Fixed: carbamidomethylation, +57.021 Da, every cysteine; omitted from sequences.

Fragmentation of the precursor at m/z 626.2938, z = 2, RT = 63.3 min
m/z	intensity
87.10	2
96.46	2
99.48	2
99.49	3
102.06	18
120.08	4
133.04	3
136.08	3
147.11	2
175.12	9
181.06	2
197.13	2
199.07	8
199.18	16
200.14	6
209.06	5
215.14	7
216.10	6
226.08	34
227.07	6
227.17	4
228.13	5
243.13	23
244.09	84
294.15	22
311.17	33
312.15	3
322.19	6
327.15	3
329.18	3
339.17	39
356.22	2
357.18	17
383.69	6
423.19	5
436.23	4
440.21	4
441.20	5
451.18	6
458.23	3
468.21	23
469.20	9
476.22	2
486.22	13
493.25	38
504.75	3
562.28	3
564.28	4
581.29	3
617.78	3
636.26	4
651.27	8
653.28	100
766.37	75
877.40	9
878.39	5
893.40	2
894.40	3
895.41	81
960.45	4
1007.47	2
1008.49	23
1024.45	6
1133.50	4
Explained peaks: 653.28 -> y(5), 244.09 -> b(2), 895.41 -> y(7), 766.37 -> y(6), 339.17 -> b(3)-H2O, 493.25 -> y(4), 226.08 -> b(2)-H2O, 468.21 -> b(4)-H2O, 1008.49 -> y(8), 243.13 -> internal-IE, 102.06 -> a(1), 357.18 -> b(3), 486.22 -> b(4), 877.40 -> y(7)-H2O, 175.12 -> y(1), 215.14 -> internal-IE-CO, 322.19 -> y(2), 227.07 -> b(2)-NH3, 200.14 -> internal-NI-CO, 383.69 -> y(6)(2+), 216.10 -> a(2), 228.13 -> internal-NI, 878.39 -> y(7)-NH3, 120.08 -> imm F, 636.26 -> y(5)-NH3, 436.23 -> y(3), 329.18 -> a(3), 458.23 -> a(4), 327.15 -> y(5)(2+), 133.04 -> imm C(cam), 581.29 -> b(5)-H2O, 617.78 -> prec-NH3(2+), 504.75 -> y(8)(2+), 476.22 -> y(4)-NH3, 356.22 -> internal-IEI
Suggested sequence: ENIEICGNFR
Chance of being right: 99%
Modified residues: only the fixed ones | Chemical formula: C52H82N16O18S | Monoisotopic mass: 1250.5714 Da | Cleavages seen: 8 of 9 | Protein match: Uncharacterized protein (WBGene00113968, A0A2A6BKQ8) | Order not shown by the fragments: E1-N2

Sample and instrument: Species in the dataset: Caenorhabditis briggsae and Pristionchus pacificus. Sample details: material: whole animals (gravid adults); genotype: wild type; treatment: IgG control (rabbit IgG); time: adult; extract: immunoprecipitation. Enzyme: trypsin. MS2 spectra: HCD, acquired on Q Exactive Plus.